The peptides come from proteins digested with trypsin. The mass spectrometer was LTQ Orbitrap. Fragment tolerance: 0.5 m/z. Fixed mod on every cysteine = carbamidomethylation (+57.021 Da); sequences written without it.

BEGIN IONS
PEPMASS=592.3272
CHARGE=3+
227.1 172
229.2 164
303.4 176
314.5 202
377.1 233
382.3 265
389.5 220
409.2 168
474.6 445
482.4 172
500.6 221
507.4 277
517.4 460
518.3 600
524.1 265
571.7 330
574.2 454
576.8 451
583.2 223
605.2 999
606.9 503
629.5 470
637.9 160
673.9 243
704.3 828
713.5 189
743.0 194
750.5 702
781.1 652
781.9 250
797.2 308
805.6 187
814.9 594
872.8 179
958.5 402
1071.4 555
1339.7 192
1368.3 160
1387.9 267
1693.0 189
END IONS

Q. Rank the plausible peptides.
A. {"TLTLLEASELVSEIEK": 0.99}

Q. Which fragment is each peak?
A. 303.4 is y5^2+, 409.2 is y7^2+, 517.4 is y9^2+, 518.3 is y4, 576.8 is b11-H2O^2+, 605.2 is y5, 629.5 is b12^2+, 673.9 is y12^2+, 704.3 is y6, 750.5 is b14^2+, 781.1 is y14^2+, 814.9 is b15^2+, 958.5 is b9, 1071.4 is b10

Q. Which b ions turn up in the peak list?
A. b9, b10, b12, b14 and b15.

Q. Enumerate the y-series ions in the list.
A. y4, y5, y6, y7, y9, y12 and y14.

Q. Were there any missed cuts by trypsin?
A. There are none.